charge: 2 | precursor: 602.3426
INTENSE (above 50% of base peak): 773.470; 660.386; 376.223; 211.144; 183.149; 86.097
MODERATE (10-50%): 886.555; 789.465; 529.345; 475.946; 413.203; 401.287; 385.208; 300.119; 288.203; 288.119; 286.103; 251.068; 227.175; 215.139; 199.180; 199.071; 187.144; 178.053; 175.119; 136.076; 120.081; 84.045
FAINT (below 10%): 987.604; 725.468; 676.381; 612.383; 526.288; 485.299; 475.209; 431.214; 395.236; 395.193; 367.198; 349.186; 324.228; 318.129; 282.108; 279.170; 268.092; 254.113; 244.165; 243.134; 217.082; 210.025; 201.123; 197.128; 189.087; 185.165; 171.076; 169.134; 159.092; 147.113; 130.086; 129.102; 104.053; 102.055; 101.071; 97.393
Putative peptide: ESTLIMQLLR
Certainty: near certain
Mods: none
Formula: C52H94N14O16S
Intensity explained: 49%
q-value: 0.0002
Taxon: Porites lobata
Annotation: 86.097 Imm-L/I; 660.386 y5; 773.470 y6; 529.345 y4; 175.119 y1; 413.203 b4-H2O; 300.119 b3-H2O; 288.203 y2; 199.180 internal LI-CO; 187.144 internal TL-CO; 886.555 y7; 227.175 internal LI; 215.139 internal TL; 84.045 Imm-E-H2O; 401.287 y3; 199.071 b2-H2O; 485.299 y8-H2O(2+); 102.055 a1; 318.129 b3; 987.604 y8; 197.128 internal TL-H2O; 101.071 Imm-Q; 217.082 b2; 526.288 b5-H2O; 104.053 Imm-M; 189.087 a2; 431.214 b4

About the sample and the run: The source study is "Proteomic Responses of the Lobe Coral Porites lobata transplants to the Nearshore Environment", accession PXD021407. Sample source (organism): Porites lobata. Conditions of this sample: material: coral fragment; extract: host S9 post-mitochondrial protein fraction, tryptic digest. Proteolytic enzyme: trypsin. Note that the data were acquired on Q Exactive with HCD fragmentation.